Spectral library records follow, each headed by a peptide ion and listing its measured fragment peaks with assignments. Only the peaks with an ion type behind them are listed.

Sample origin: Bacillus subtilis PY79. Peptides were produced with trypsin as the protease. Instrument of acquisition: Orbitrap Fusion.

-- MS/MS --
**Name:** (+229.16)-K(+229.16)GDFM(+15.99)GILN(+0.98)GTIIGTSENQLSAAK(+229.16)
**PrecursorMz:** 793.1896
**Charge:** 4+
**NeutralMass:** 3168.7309
1705.948, 19.1 (b12-H2O isotope)
1704.945, 12.7 (b12-H2O)
1609.871, 72.1 (b11)
1591.859, 44.7 (b11-H2O)
1545.876, 27.5 (b11-CH4SO)
1508.824, 23.9 (b10)
1451.801, 55.6 (b9)
1444.825, 16.1 (b10-CH4SO)
1387.802, 50.4 (b9-CH4SO)
1272.778, 30.3 (b8-CH4SO)
1223.692, 67.7 (b7)
1195.695, 27.2 (a7)
1159.689, 29.5 (b7-CH4SO)
1110.612, 28.6 (b6)
1053.577, 14.3 (b5)
1046.603, 16.7 (b6-CH4SO)
960.569, 7.5 (y7)
759.478, 23.9 (b3)
718.469, 39.7 (y5)
605.384, 87.1 (y4)
518.352, 35.5 (y3)
447.314, 52.7 (y2)
376.277, 91.2 (y1)
230.171, 100.0 (whole tag)
120.081, 15.3 (Imm-F)
Conf.: 95%